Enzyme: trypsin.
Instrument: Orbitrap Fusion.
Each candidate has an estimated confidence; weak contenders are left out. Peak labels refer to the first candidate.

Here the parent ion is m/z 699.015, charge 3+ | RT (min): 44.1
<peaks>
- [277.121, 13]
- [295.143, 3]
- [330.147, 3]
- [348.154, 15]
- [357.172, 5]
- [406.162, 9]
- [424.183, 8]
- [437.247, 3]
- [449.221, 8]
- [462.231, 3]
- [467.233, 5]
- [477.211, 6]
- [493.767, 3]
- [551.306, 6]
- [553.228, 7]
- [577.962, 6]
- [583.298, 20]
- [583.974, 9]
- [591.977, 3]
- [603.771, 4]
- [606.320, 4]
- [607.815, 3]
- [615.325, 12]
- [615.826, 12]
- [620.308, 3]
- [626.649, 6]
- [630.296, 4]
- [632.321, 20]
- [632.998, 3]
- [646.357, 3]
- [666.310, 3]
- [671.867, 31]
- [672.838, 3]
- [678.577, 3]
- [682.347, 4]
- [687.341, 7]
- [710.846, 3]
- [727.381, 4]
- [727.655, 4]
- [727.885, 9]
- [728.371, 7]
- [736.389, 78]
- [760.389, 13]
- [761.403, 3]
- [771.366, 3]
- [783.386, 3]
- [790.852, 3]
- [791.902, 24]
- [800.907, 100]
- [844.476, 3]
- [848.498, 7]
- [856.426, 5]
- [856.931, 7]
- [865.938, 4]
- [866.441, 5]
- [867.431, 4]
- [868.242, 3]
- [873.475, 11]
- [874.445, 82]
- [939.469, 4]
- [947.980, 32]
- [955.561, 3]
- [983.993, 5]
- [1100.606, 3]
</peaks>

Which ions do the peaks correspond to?
ion	m/z
y5	646.36
y6 +N	760.39
y7 +L	873.48
y7(2+)	437.25
y9 +NI	1100.61
y10(2+) +E	615.33
y11(2+) +L	671.87
y12(2+) +E	736.39
y13(2+) +E	800.91
y14(2+) +F	874.45
y14(3+)	583.30
y15(2+) +F	947.98
y15(3+)	632.32
b3 +EAF	348.15
y10-18(2+)	606.32
y12-18(2+)	727.38
y12-17(2+)	727.89
y13-18(2+)	791.90
y14-17(2+)	865.94
y15-17(2+)	939.47
b3-18	330.15
b4-18	477.21
internal FF	295.14
internal FEE	406.16
internal FFE	424.18
internal FFEE	553.23
y10(2+) iso1	615.83
y14-17(2+) iso1	866.44

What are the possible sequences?
EAFFEELENILNKNQEK
Certainty: 99%
Other possibilities: none